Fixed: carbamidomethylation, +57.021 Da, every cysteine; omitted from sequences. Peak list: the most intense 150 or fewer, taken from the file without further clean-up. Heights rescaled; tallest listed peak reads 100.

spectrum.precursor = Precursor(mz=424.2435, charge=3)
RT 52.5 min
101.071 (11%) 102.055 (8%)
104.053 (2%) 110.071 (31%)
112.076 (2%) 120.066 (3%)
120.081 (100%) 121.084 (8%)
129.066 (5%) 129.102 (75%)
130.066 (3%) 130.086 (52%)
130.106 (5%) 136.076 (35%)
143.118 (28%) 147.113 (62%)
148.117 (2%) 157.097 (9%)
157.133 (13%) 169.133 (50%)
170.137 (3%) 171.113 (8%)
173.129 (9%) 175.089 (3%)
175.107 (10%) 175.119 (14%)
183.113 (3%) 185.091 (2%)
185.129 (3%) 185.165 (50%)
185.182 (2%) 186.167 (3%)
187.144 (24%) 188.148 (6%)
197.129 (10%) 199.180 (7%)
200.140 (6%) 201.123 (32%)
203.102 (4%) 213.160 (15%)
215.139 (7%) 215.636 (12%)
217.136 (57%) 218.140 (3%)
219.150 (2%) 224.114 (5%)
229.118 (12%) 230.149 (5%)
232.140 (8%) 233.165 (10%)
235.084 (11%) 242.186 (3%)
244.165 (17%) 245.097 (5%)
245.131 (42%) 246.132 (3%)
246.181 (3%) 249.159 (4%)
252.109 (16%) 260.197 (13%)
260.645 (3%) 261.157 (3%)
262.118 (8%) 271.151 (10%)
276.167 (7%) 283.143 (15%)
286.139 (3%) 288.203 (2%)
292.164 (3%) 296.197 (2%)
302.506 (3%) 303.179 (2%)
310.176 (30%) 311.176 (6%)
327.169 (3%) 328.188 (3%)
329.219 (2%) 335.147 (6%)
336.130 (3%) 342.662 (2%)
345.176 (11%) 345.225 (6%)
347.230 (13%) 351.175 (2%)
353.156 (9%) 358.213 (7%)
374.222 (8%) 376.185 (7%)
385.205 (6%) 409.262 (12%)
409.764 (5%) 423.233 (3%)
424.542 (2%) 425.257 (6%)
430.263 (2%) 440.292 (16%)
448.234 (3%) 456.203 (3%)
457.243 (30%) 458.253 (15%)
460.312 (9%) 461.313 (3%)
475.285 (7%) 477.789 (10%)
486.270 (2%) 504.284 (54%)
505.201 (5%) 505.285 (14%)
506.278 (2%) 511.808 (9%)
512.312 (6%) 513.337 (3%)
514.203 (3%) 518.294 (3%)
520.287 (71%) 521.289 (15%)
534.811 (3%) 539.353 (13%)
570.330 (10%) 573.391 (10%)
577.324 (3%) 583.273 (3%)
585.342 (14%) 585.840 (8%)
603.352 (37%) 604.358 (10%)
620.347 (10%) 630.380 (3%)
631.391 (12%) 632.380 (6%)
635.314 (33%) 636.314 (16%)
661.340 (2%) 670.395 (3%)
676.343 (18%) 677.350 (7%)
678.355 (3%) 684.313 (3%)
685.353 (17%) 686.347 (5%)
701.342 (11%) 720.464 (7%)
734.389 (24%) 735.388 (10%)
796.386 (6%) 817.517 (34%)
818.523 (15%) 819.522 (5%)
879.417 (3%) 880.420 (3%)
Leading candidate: TTNHPFLISLK (99%)
Mods: none | Elemental formula: C59H95N15O16 | Calculated mass: 1269.7081 Da | Explained intensity: 30%
What each peak is: [(147.113, "y(1)"), (260.197, "y(2)"), (347.230, "y(3)"), (460.312, "y(4)"), (573.391, "y(5)"), (720.464, "y(6)"), (817.517, "y(7)"), (409.262, "y(7)^2"), (477.789, "y(8)^2"), (534.811, "y(9)^2"), (585.342, "y(10)^2"), (203.102, "b(2)"), (129.102, "y(1)-H2O"), (130.086, "y(1)-NH3"), (242.186, "y(2)-H2O"), (329.219, "y(3)-H2O"), (185.091, "b(2)-H2O"), (175.107, "a(2)"), (335.147, "internal-TNH-H2O"), (353.156, "internal-TNH"), (358.213, "internal-PFL"), (110.071, "imm H"), (120.081, "imm F"), (121.084, "imm F M+1"), (130.106, "y(1)-H2O M+1"), (148.117, "y(1) M+1"), (409.764, "y(7)^2 M+1"), (461.313, "y(4) M+1"), (585.840, "y(10)^2 M+1"), (818.523, "y(7) M+1"), (819.522, "y(7) M+2")]

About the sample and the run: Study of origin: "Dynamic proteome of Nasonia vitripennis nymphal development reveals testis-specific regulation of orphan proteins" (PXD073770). Sample source (organism): Nasonia vitripennis. For digestion, trypsin was used. The mass spectrometer was Q Exactive HF.